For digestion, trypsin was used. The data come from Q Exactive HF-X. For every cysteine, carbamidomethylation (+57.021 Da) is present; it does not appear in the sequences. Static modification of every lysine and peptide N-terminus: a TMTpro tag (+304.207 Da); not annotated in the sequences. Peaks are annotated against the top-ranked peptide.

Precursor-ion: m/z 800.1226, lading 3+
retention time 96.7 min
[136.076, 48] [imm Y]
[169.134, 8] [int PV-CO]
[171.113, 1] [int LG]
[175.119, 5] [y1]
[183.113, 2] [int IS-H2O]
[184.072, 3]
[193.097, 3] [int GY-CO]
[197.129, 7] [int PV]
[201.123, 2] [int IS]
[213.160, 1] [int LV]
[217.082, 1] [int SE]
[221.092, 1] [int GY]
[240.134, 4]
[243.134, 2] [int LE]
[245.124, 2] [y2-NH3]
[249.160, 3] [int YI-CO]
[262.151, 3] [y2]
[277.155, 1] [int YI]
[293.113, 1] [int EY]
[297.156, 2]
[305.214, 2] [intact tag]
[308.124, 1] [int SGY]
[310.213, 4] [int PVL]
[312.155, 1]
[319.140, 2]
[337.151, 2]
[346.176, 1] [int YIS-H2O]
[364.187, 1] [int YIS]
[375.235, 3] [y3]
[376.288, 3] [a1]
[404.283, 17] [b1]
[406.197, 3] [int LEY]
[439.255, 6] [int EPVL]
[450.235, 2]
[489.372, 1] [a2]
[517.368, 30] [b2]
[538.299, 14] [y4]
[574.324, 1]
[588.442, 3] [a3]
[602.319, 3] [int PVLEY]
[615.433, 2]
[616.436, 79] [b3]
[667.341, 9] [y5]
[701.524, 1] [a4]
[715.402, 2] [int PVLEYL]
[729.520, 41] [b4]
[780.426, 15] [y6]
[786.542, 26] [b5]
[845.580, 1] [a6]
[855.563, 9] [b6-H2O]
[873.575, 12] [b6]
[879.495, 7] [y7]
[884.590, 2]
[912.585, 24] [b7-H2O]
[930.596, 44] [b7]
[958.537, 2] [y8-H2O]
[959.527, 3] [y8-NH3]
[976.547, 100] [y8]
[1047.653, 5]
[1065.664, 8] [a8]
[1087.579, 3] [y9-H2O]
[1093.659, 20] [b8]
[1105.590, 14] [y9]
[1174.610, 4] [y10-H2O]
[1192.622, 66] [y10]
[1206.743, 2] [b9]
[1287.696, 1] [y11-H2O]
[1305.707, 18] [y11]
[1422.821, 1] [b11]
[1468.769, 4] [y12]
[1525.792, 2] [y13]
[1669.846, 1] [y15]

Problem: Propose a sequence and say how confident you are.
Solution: VLVLGSGYISEPVLEYLSR - secure

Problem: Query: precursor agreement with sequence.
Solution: Error -0.8 ppm vs. calculated m/z 800.1233.